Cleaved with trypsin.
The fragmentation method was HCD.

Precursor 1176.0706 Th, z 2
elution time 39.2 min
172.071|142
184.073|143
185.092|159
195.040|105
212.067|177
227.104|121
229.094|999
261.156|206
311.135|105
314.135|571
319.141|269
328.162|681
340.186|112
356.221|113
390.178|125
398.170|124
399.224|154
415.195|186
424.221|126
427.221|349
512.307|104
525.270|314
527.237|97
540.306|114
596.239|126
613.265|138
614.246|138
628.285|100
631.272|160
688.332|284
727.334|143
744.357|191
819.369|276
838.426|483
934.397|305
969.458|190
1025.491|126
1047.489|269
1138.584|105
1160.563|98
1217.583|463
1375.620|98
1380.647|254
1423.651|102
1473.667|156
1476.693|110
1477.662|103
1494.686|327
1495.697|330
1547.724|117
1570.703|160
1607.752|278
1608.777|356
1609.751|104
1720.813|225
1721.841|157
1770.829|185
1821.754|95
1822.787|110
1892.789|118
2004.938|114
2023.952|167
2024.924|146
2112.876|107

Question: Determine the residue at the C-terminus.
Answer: Lysine, written K.

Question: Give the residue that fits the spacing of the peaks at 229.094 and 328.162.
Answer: The gap comes to 99.068. The residue that fits is valine (V), residue mass 99.068.

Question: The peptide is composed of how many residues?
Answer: It contains 20 residues.

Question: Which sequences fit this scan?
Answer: NNVSSEIINYGIIDMYTYNK
Chance of being right: 99%

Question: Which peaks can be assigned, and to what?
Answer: 212.067 b_2-NH3 | 229.094 b_2 | 261.156 y_2 | 311.135 b_3-NH3 | 328.162 b_3 | 356.221 int(EII) | 398.170 b_4-NH3 | 399.224 int(GIID) | 415.195 b_4 | 424.221 y_3 | 525.270 y_4 | 613.265 b_6-H2O | 614.246 b_6-NH3 | 631.272 b_6 | 688.332 y_5 | 727.334 b_7-NH3 | 744.357 b_7 | 819.369 y_6 | 934.397 y_7 | 1047.489 y_8 | 1160.563 y_9 | 1217.583 y_10 | 1380.647 y_11 | 1476.693 y_12-H2O | 1477.662 y_12-NH3 | 1494.686 y_12 | 1495.697 y_12 isotope | 1607.752 y_13 | 2023.952 y_17

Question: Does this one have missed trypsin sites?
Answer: None were missed.

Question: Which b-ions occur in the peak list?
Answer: b2, b3, b4, b6 and b7.

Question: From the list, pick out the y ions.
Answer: y2, y3, y4, y5, y6, y7, y8, y9, y10, y11, y12, y13 and y17.

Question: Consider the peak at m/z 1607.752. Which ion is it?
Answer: It is y_13 at m/z 1607.752: the last 13 residues (INYGIIDMYTYNK), charge 1+.